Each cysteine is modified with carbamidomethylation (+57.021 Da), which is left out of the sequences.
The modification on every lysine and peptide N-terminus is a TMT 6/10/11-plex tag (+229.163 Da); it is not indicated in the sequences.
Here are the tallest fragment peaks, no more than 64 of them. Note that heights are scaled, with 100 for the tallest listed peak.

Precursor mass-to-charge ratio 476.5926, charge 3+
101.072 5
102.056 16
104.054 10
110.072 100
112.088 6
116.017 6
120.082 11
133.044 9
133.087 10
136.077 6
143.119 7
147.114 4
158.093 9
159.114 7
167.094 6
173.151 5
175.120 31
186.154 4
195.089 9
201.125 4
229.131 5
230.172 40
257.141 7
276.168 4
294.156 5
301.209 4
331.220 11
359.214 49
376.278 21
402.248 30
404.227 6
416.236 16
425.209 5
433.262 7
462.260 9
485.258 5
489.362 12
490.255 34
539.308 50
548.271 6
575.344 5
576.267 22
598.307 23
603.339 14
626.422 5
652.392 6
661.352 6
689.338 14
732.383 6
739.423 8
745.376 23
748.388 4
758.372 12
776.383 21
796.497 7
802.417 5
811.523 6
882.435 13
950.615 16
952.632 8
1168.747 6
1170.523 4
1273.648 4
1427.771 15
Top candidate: ADCLSIHGVAR (0.99)
Monoisotopic mass: 1426.7554 Da
Bond coverage: 8 of 10
Protein match: Phenylalanine--tRNA ligase beta subunit (pheT, Q0KBY8)
Taxon: Cupriavidus necator
Marked peaks:
101.072 5 ?
102.056 16 ?
104.054 10 ?
110.072 100 imm(H)
112.088 6 imm(R-NH3)
116.017 6 ?
120.082 11 ?
133.044 9 imm(C(cam))
133.087 10 ?
136.077 6 ?
143.119 7 ?
147.114 4 ?
158.093 9 y1-NH3+
159.114 7 ?
167.094 6 ?
173.151 5 ?
175.120 31 y1+
186.154 4 ?
195.089 9 ?
201.125 4 ?
229.131 5 y2-NH3+
230.172 40 cleaved tag
257.141 7 ?
276.168 4 ?
294.156 5 internal HGV
301.209 4 b1+
331.220 11 ?
359.214 49 ?
376.278 21 ?
402.248 30 y4+
404.227 6 ?
416.236 16 b2+
425.209 5 ?
433.262 7 ?
462.260 9 ?
485.258 5 ?
489.362 12 ?
490.255 34 ?
539.308 50 y5+
548.271 6 a3+
575.344 5 ?
576.267 22 b3+
598.307 23 ?
603.339 14 ?
626.422 5 ?
652.392 6 y6+
661.352 6 ?
689.338 14 ?
732.383 6 ?
739.423 8 y7+
745.376 23 ?
748.388 4 a5+
758.372 12 b5-H2O+
776.383 21 b5+
796.497 7 ?
802.417 5 ?
811.523 6 ?
882.435 13 ?
950.615 16 ?
952.632 8 ?
1168.747 6 ?
1170.523 4 ?
1273.648 4 ?
1427.771 15 prec+

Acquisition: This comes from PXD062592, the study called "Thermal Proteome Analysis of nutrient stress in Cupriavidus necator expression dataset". Source species: Cupriavidus necator H16. Sample conditions: strain: H16; material: cells. Proteolysis was carried out with trypsin. Acquired on Q Exactive. The peak lists were processed by MaxQuant, which moves fragments of known charge to their 1+ m/z.